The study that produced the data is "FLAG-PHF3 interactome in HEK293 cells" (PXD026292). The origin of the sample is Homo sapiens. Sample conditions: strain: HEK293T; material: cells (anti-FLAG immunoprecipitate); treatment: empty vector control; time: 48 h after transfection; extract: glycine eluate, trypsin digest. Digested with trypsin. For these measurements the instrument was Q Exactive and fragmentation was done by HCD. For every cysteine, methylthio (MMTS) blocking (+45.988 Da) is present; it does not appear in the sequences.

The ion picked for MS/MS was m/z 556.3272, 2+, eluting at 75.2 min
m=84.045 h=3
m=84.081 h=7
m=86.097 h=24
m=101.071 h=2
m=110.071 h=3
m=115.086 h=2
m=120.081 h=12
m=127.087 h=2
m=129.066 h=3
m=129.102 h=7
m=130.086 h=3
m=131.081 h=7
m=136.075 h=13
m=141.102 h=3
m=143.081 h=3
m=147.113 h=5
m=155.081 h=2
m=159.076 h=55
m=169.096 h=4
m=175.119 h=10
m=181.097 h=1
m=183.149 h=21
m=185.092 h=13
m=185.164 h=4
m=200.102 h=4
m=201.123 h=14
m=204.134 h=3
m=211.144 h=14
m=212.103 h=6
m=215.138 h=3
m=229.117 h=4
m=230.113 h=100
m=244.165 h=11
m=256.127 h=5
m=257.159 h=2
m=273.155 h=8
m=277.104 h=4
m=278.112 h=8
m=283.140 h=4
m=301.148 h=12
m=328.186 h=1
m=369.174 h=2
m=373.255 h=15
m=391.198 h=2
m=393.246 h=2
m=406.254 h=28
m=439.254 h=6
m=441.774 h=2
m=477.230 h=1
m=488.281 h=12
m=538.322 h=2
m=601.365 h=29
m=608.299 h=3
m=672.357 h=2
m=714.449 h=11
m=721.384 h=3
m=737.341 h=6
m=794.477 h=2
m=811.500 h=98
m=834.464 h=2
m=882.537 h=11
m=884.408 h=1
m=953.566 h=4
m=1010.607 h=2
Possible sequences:
  TGAAPIIDVVR - 0.99
Formula: C49H86N14O15 | Explained intensity: 80% | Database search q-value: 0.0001 | Protein match: Large ribosomal subunit protein uL15 (RPL27A, P46776) | Species: Homo sapiens | Measured neutral mass: 1110.640 Da
What each peak is:
86.097	imm(L/I)
101.071	internal GA-28
115.086	internal AA-28
129.066	internal GA
131.081	a2
141.102	internal AP-28
143.081	internal AA
159.076	b2
169.096	internal AP
175.119	y1
183.149	internal PI-28
200.102	internal GAA
201.123	internal ID-28
211.144	internal PI
212.103	b3-18
229.117	internal ID
230.113	b3
257.159	y2-17
273.155	a4
283.140	b4-18
301.148	b4
328.186	internal IDV
373.255	y3
406.254	y7^2
439.254	internal PIID
441.774	y8^2
488.281	y4
538.322	internal PIIDV
601.365	y5
714.449	y6
721.384	b8-18
794.477	y7-17
811.500	y7
882.537	y8
953.566	y9